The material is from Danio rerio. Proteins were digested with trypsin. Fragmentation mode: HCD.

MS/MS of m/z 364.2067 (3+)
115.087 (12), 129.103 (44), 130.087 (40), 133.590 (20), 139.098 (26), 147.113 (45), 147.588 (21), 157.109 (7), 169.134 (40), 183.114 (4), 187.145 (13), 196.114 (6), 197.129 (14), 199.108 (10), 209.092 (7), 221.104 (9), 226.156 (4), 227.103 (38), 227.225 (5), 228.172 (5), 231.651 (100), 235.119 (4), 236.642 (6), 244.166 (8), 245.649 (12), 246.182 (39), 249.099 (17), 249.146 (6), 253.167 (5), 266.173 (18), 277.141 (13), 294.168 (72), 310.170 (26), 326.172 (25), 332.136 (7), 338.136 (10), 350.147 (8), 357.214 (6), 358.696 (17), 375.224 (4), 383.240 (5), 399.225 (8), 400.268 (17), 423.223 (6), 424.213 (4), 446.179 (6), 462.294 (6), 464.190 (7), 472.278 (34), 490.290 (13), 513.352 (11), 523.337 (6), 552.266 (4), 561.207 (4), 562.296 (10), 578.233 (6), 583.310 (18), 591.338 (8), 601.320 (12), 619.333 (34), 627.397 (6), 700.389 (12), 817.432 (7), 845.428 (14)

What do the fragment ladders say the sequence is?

In neutral form, the 3+ precursor at m/z 364.2067 has a mass of 1089.598 Da.

y ions: C-terminus first, starting mass water plus a proton (19.018):
y1 147.113: +128.095 = K
y2 246.182: +99.069 = V
y3 375.224: +129.042 = E
y4 472.278: +97.054 = P
y5 601.320: +129.042 = E
y6 700.389: +99.069 = V
MH+ exceeds the last y ion by 390.22, corresponding to a gap (residues unknown)

From a start of one proton (1.007), the b ions read from the N-terminal end:
b2 294.168: +293.161 = a mass that would fit H + R
b4 490.290: +196.122 = a mass that would fit P + V
b5 619.333: +129.043 = E
b7 845.428: +226.095 = a mass that would fit E + P
From the last b ion up to MH+ less water: 227.17 = a mass that would fit K + V

Given the precursor mass, the b ion at 294.168 and the y ion at 700.389 break bonds that are 97.06 apart: P

Combined: (293.161 Da)PVEPEVK. These steps give only the mass of each gap.

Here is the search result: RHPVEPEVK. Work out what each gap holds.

293.161: RH, 293.160 by calculation
The whole peptide comes to 1089.593 Da, against 1089.598 measured.

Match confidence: almost certain, 99%
Fragment ions: y1-H2O at 129.103; y1-NH3 at 130.087; y1 at 147.113; b2++ at 147.588; internal-PV-CO at 169.134; b3++ at 196.114; internal-PV at 197.129; internal-EP-CO at 199.108; internal-EP-H2O at 209.092; internal-EP at 227.103; y2-H2O at 228.172; internal-HP at 235.119; y4++ at 236.642; b4++ at 245.649; y2 at 246.182; a2 at 266.173; b2-NH3 at 277.141; b2 at 294.168; b5++ at 310.170; internal-PVE at 326.172; y3-H2O at 357.214; b6++ at 358.696; y3 at 375.224; y7++ at 399.225; b7++ at 423.223; a4 at 462.294; y4 at 472.278; b4 at 490.290; internal-PVEPE at 552.266; y5-H2O at 583.310; a5 at 591.338; y5 at 601.320; b5 at 619.333; y6 at 700.389; a7 at 817.432; b7 at 845.428